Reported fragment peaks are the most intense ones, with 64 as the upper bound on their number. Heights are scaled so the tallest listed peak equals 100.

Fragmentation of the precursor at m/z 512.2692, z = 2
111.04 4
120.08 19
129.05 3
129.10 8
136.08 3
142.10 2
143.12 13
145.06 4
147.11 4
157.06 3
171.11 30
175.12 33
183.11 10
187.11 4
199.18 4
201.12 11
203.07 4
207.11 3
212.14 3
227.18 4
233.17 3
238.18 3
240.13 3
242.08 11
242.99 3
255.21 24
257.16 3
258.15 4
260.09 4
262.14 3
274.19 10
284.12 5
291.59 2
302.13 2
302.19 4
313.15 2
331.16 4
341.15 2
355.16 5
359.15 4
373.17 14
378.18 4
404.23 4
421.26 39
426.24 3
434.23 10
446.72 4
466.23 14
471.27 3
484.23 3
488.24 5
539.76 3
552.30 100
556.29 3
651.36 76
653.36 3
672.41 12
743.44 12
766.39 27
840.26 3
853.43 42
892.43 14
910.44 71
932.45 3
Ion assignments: 120.08 immonium F, 143.12 a2, 145.06 int GS, 171.11 b2, 175.12 y1, 203.07 int SD, 240.13 b3-H2O, 242.08 int GSD-H2O, 257.16 y2-NH3, 258.15 b3, 260.09 int GSD, 274.19 y2, 284.12 int SDV-H2O, 302.13 int SDV, 355.16 b4-H2O, 359.15 int GSDV, 373.17 b4, 378.18 int VMF, 404.23 y3-NH3, 421.26 y3, 446.72 y8-H2O²⁺, 552.30 y4, 651.36 y5, 766.39 y6, 853.43 y7, 892.43 y8-H2O, 910.44 y8
Possible sequences: {"LGSDVMFVR": 0.99}
Precursor mass error: +1.9 ppm
Share of listed intensity explained: 74%
Backbone bonds with an ion: 8 of 8
Protein match: pre-mRNA splicing regulator USH1G (USH1G, Q495M9)
Organism: Homo sapiens

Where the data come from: Sample origin: Homo sapiens. Method used for fragmentation: HCD.